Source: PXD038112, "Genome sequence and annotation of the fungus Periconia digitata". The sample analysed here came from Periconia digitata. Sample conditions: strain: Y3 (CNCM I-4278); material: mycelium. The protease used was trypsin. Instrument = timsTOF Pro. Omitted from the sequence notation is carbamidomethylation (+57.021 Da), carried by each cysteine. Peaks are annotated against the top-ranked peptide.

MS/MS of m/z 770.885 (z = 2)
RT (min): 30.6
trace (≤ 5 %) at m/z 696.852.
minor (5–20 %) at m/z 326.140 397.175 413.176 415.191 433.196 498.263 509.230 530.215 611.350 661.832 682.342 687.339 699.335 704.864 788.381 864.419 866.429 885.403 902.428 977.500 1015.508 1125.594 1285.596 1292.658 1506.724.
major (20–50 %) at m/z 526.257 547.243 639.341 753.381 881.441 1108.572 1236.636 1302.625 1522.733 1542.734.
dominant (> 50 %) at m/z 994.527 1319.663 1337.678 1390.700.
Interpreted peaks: 433.196 = y4 | 547.243 = y5 | 788.381 = y7 | 902.428 = y8 | 1015.508 = y9 | 413.176 = b4 | 526.257 = b5 | 639.341 = b6 | 753.381 = b7 | 881.441 = b8 | 994.527 = b9 | 1108.572 = b10 | 1236.636 = b11 | 1337.678 = b12 | 415.191 = y4-H2O | 530.215 = y5-NH3 | 885.403 = y8-NH3 | 509.230 = b5-NH3 | 864.419 = b8-NH3 | 977.500 = b9-NH3 | 1319.663 = b12-H2O | 1390.700 = b13-H2O | 498.263 = a5 | 611.350 = a6
Possible identities:
1. NPSNILNQINQTAN 98%
PTMs: none
Chemical formula: C63H105N21O24
Calculated monoisotopic mass: 1539.7641 Da
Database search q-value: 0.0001
Source protein: Uncharacterized protein (PDIGIT_LOCUS13029, A0A9W4UPS0)
Protein positions: 131-144
Precursor neutral mass: 1539.755 Da